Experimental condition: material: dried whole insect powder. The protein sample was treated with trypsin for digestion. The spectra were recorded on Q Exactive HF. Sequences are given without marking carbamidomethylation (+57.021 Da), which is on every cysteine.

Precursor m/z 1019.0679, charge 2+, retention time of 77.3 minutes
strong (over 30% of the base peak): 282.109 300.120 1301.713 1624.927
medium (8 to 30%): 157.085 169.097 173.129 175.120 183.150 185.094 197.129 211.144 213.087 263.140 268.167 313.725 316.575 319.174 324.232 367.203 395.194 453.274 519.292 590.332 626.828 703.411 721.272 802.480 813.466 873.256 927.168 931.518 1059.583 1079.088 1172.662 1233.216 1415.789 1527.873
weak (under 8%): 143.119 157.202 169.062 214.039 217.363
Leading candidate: DPSLPLLELQEVIASISGR, 99%
Formula: C90H153N23O30
Monoisotopic mass: 2036.1154 Da
Intensity explained: 69%
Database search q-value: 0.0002
From protein: Acetyl-CoA carboxylase (HERILL_LOCUS400, A0A7R8YM26)
Measured neutral mass: 2036.121 Da
Order not shown by the fragments: D1-P2, S15-I16, S17-G18
Fragment ions:
| m/z | ion |
|---|---|
| 175.120 | y1 |
| 183.150 | internal LP-CO |
| 185.094 | a2 |
| 211.144 | internal LP |
| 213.087 | b2 |
| 282.109 | b3-H2O |
| 300.120 | b3 |
| 319.174 | y3 |
| 395.194 | b4-H2O |
| 453.274 | internal PLLE |
| 519.292 | y5 |
| 590.332 | y6 |
| 703.411 | y7 |
| 802.480 | y8 |
| 931.518 | y9 |
| 1059.583 | y10 |
| 1172.662 | y11 |
| 1301.713 | y12 |
| 1527.873 | y14 |
| 1624.927 | y15 |